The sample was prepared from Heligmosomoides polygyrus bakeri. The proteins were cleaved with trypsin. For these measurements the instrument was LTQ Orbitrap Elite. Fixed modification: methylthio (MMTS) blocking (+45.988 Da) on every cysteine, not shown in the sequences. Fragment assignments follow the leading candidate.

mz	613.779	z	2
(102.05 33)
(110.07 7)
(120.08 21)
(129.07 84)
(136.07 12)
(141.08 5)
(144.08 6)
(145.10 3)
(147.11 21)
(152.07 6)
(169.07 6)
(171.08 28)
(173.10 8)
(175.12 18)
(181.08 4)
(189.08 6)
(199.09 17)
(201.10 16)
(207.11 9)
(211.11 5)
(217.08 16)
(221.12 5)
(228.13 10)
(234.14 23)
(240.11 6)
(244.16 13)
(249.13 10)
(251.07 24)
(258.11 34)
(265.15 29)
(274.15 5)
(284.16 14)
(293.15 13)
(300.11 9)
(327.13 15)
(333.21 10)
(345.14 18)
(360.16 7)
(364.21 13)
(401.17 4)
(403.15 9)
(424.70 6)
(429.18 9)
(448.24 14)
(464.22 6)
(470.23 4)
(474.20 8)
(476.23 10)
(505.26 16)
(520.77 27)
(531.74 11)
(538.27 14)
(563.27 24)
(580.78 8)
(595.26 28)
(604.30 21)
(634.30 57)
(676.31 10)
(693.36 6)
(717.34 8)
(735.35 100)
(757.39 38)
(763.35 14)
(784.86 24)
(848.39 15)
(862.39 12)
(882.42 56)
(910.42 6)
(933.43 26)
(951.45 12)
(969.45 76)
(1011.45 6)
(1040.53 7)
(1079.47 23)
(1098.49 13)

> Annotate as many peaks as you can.
y2 234.14, y3 333.21, y4 448.24, y5 563.27, y6 634.30, y7 735.35, y8 882.42, y9 969.45, y10 1098.49, b3 258.11, b4 345.14, y7-H2O 717.34, y9-H2O 951.45, y9-H2O(2+) 476.23, b4-H2O 327.13, b5-H2O 474.20, int ADDV 401.17, int TADD 403.15, imm. E 102.05, imm. F 120.08

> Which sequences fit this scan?
GAESFTADDVSK - 99%

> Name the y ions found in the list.
y2, y3, y4, y5, y6, y7, y8, y9 and y10.

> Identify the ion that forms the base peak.
m/z: 735.35 | Ion: y7 | Description: the last 7 residues (TADDVSK), charge 1+

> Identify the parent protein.
GLOBIN domain-containing protein (HPBE_LOCUS3712, A0A183FC19), residues 49 to 60.

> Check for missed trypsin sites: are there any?
The peptide contains none.